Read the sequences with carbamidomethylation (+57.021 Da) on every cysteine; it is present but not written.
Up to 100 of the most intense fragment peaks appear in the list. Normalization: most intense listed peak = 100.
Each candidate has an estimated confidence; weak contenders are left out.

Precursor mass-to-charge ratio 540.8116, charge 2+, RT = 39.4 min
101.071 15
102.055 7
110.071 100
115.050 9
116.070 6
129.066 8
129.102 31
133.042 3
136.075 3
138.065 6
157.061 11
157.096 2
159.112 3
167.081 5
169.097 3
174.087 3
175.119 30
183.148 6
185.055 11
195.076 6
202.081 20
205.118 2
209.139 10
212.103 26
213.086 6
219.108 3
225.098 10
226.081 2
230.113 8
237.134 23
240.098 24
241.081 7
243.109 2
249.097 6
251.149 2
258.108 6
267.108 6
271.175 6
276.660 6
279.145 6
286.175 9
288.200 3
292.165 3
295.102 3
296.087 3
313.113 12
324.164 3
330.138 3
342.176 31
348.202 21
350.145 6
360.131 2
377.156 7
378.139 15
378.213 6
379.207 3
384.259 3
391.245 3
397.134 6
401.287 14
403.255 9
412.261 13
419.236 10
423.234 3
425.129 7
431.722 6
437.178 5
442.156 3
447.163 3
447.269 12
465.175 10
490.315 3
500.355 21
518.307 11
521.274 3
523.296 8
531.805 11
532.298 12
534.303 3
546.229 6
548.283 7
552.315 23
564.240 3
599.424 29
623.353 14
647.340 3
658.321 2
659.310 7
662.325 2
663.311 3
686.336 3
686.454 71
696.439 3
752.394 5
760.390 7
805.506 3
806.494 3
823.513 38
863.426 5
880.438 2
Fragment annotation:
- y(1) +R, 175.12
- y(2) +I, 288.20
- y(3) +L, 401.29
- y(4) +V, 500.36
- y(5) +V, 599.42
- y(6) +S, 686.45
- y(7) +H, 823.51
- y(7)++, 412.26
- b(2) +QE, 258.11
- y(2)-NH3, 271.18
- y(3)-NH3, 384.26
- y(7)-H2O, 805.51
- y(7)-NH3, 806.49
- y(7)-H2O++, 403.26
- b(2)-H2O, 240.10
- b(2)-NH3, 241.08
- b(3)-H2O, 377.16
- b(3)-NH3, 378.14
- b(4)-NH3, 465.18
- b(5)-NH3, 564.24
- b(6)-H2O, 662.33
- b(6)-NH3, 663.31
- a(1), 101.07
- a(2), 230.11
- precursor-H2O++, 531.81
- precursor-NH3++, 532.30
- internal HS, 225.10
- internal EH-H2O, 249.10
- internal EH, 267.11
- internal SVV, 286.18
- internal HSV, 324.16
- internal HSVV, 423.23
- imm(E), 102.06
- imm(H), 110.07
Peptide call: QEHSVVLIR
Posterior probability: 0.99
Other possibilities: none close
PTMs: none
Chemical formula: C47H81N15O14
Calculated mass: 1079.6087 Da
Precursor error: -0.1 ppm
Explained intensity: 51%
Cleavages seen: 7 of 8
Protein match: Small ribosomal subunit protein uS12 (rpsL, P21472)
Location: 88-96
Specificity: one end was not made by the enzyme

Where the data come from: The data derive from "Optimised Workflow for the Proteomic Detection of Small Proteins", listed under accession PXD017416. The analysed material came from Bacillus subtilis subsp. subtilis str. 168. Recorded for this sample: strain: 168 trp+; material: cells (intracellular proteins); extract: Lys-C digest; method: Q Exactive, HCD. The peptide ions were fragmented by HCD.